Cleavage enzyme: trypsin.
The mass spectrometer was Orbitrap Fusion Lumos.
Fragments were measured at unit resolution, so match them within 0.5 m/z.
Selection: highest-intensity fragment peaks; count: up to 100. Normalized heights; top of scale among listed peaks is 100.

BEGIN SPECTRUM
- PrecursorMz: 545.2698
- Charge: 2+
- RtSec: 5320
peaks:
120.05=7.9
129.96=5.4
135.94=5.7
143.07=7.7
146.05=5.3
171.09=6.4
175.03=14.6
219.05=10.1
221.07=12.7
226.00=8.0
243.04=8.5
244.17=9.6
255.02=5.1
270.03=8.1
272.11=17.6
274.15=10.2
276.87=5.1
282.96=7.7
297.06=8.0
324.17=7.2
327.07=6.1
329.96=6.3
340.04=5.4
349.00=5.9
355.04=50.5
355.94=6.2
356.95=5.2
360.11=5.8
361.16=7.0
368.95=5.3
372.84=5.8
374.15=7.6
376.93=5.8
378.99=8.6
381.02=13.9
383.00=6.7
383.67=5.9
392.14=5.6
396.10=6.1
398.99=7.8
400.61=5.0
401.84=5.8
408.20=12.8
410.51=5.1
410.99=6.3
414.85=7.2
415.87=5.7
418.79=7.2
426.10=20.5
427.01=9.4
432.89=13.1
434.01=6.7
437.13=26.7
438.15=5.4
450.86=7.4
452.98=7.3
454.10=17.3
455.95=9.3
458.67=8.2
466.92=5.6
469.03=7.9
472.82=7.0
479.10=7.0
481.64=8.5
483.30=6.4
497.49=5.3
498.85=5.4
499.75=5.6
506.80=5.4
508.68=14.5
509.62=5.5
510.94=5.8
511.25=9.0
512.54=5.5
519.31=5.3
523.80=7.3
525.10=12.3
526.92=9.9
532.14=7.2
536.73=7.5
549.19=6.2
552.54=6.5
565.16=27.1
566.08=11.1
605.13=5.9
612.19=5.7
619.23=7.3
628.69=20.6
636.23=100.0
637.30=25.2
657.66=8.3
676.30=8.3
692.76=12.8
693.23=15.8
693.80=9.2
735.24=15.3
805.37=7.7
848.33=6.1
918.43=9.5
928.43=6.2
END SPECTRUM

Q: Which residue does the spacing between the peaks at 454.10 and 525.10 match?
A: Gap: 71.00 | Match: alanine (A) | Residue mass: 71.04

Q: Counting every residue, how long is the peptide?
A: The peptide is 10 residues long.

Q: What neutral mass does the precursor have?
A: Taking the proton mass 1.00728 off the m/z and then multiplying by 2 gives 1088.525 Da.

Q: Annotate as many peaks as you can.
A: y1 +R = 175.03, y2 +V = 274.15, y3 +Y = 437.13, y4 +Q = 565.16, y5 +A = 636.23, y6 +V = 735.24, b4 = 355.04, b5 +V = 454.10, b6 +A = 525.10, y5-NH3 = 619.23, a4 = 327.07, a5 or y7 2+ = 426.10, imm(Y) = 135.94, b4 isotope = 355.94, y3 isotope = 438.15, y4 isotope = 566.08, y5 isotope = 637.30

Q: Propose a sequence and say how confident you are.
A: [Gln->pyro-Glu]-QAGDVAQYVR [almost certain]

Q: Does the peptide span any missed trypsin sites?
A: No missed sites.

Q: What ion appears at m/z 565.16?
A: For m/z 565.16, the assignment is y4: the last 4 residues (QYVR), charge 1+.

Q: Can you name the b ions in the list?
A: b4, b5 and b6.